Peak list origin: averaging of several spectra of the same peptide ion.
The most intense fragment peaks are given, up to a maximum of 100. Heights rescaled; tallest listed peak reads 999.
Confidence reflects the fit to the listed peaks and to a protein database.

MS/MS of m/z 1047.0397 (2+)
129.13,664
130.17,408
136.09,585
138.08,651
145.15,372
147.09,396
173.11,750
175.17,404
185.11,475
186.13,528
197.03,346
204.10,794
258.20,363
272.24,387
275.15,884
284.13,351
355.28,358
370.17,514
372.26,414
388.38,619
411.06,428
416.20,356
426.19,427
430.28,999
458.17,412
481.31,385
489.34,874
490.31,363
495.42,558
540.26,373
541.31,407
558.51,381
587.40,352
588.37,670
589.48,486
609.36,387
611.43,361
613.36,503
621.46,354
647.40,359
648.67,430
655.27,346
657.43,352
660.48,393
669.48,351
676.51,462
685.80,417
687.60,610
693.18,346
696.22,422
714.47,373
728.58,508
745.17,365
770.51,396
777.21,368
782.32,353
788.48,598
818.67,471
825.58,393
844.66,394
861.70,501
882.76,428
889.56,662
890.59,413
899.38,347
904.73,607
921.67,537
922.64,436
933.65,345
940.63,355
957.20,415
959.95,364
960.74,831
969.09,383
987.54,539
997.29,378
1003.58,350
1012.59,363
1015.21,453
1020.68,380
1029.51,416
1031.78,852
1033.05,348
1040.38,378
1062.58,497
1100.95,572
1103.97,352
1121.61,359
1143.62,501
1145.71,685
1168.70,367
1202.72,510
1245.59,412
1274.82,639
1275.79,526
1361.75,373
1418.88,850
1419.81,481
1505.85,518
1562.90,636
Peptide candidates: {"TALTGSGSGSENAATTVVTLAGK": "99%"}
Mods: none; Backbone bonds with an ion: 19 of 22; Stretches of unproven order: T1-A2, T4-G5
Fragment annotation: y1 147.09, y2 204.10, y3 275.15, y4 388.38, y5 489.34, y7 687.60, y8 788.48, y9 889.56, y10 960.74, y11 1031.78, y12 1145.71, y13 1274.82, y14 1361.75, y15 1418.88, y16 1505.85, y17 1562.90, y18++ 825.58, y20++ 904.73, b2 173.11, b12 1062.58, a2 145.15, a3 258.20, b7 or y6 588.37, y5 isotope 490.31, y9 isotope 890.59, y13 isotope 1275.79, y15 isotope 1419.81

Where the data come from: organism=Zea mays. The fragments were produced by HCD. The fragment scans are low resolution (about ±0.5 m/z).